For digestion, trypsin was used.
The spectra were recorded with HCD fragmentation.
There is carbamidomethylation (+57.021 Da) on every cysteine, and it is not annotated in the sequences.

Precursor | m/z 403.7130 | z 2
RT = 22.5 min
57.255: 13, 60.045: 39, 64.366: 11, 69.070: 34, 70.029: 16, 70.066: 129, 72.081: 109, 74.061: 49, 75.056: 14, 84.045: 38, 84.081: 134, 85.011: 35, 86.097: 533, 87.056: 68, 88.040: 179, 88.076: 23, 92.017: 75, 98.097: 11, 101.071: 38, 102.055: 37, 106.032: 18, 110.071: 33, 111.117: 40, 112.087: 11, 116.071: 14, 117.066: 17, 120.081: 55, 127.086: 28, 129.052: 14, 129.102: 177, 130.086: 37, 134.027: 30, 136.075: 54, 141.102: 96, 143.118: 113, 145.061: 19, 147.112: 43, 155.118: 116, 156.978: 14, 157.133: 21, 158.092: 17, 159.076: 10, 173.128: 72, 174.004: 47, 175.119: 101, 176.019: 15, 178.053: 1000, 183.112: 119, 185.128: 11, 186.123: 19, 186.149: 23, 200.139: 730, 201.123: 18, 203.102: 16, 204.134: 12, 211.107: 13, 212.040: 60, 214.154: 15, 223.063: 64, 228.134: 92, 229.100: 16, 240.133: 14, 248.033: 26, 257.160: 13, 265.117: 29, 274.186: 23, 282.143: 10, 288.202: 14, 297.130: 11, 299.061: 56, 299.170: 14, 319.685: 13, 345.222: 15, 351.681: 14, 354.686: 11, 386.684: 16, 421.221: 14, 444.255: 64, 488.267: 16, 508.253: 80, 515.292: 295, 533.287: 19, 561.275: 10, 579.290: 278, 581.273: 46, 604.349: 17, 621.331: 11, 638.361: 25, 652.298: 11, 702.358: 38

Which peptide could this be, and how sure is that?
NIASM[Oxidation]VR 99%

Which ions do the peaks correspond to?
immonium S	60.045
immonium V	72.081
immonium L/I	86.097
a1	87.056
immonium R-NH3	112.087
y1-NH3	158.092
y1	175.119
a2	200.139
b2-NH3	211.107
b2	228.134
y2-NH3	257.160
y2	274.186
b3-NH3	282.143
b3	299.170
y3	421.221
y4-CH4SO	444.255
y4	508.253
y5-CH4SO	515.292
y5-H2O	561.275
y5	579.290

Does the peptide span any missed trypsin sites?
None.

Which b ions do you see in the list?
b2 and b3.

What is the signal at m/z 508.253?
Assignment for m/z 508.253: y4, i.e. the last 4 residues (SMVR), charge 1+.

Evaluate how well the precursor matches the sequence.
The mass error is -0.2 ppm, as the calculated m/z is 403.7131.